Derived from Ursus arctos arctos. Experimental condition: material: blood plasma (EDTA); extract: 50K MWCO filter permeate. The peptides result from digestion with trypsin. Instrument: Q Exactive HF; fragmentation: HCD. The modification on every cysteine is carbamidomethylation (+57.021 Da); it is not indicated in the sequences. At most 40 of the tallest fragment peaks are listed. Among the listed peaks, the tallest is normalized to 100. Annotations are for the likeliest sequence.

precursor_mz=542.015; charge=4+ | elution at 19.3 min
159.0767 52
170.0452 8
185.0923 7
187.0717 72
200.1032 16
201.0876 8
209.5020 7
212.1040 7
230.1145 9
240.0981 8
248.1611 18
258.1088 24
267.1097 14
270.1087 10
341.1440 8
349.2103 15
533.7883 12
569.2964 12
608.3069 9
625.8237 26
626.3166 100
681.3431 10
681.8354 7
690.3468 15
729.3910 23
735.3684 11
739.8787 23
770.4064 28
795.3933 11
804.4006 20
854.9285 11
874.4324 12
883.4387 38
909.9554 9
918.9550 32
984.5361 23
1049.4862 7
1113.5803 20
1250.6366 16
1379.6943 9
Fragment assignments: -
Assignment: none found